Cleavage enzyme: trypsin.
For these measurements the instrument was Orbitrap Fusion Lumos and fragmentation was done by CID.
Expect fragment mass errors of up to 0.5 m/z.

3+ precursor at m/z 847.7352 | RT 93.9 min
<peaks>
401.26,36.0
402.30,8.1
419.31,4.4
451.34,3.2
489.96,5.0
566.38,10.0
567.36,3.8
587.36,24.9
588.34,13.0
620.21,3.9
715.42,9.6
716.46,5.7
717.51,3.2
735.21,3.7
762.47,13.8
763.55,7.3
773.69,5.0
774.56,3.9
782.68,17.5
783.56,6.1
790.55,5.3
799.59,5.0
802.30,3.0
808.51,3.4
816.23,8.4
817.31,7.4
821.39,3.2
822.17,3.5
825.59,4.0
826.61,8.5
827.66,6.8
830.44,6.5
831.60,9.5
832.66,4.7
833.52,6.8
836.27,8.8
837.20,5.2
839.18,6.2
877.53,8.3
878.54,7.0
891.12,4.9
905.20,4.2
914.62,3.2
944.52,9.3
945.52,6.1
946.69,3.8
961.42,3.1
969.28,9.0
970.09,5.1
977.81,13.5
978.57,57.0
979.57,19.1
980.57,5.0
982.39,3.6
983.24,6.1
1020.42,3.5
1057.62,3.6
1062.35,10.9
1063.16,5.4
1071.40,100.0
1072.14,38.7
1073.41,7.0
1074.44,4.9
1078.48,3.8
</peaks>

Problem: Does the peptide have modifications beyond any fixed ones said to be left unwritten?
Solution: Affirmative: a TMTpro tag on the N-terminus.

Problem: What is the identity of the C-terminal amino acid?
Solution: The residue is arginine (R).

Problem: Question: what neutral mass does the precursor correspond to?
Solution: It is 2540.184 Da, since (m/z − 1.00728) × 3 gives that value.

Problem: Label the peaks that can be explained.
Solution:
y3 +PER	401.26
y4 +W	587.36
y5 +Q	715.42
y7 +TQ	944.52
y12++	782.68
b1 +(tmtpro)-N	419.31
b2 +F	566.38
b4 +PV	762.47
b5 +D	877.53
b6 +T	978.57
b14++	977.81
b15++ +W	1071.40
b7-H2O	1057.62
b14-H2O++	969.28
y17++ or b15-H2O++	1062.35
y3 isotope	402.30
b2 isotope	567.36
y5 isotope	716.46
b4 isotope	763.55
y7 isotope	945.52
b6 isotope	979.57

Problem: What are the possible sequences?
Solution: (tmtpro)-NFPVDTPDDYETQQWPER
Probability correct: 99%

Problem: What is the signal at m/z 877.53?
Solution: m/z 877.53: b5, the first 5 residues (NFPVD), charge 1+.

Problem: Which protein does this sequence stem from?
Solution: Secretogranin-2 (Scg2, P10362), residues 144 to 161.

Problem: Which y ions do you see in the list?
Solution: y3, y4, y5, y7 and y12.